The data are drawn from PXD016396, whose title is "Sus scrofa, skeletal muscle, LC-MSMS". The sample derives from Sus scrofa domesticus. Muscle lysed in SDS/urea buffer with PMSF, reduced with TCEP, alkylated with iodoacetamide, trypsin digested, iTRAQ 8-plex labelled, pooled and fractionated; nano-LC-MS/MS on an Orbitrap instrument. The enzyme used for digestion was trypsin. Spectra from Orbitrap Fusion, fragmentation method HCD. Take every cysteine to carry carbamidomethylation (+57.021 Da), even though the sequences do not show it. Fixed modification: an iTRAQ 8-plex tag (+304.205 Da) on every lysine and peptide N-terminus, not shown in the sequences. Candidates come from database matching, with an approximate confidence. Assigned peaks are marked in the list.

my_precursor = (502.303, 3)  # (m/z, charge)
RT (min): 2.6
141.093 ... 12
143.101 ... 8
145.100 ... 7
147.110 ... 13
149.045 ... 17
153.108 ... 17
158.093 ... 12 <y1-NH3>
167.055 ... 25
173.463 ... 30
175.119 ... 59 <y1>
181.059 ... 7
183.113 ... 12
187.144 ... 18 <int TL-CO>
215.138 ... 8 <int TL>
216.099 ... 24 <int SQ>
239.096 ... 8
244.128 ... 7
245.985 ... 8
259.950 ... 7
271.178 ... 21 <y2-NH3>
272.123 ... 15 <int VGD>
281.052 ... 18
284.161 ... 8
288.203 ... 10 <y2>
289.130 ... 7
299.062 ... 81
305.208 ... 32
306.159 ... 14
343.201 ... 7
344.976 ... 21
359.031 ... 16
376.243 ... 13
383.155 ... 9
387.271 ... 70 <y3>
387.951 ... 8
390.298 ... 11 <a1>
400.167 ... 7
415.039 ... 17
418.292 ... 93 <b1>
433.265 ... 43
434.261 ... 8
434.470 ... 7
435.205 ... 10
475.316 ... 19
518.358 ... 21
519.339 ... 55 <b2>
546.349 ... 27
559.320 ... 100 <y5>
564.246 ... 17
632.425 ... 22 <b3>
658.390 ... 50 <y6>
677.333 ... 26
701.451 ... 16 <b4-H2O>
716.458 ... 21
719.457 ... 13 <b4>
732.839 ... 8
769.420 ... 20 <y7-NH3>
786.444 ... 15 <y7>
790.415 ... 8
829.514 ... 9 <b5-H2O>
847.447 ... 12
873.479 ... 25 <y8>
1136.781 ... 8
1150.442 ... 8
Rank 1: ITLSQVGDVLR
Certainty: 0.99
Mods: only the fixed ones
Calculated monoisotopic mass: 1503.8927 Da
Share of listed intensity explained: 50%
Bond coverage: 9 of 10
Order not shown by the fragments: G7-D8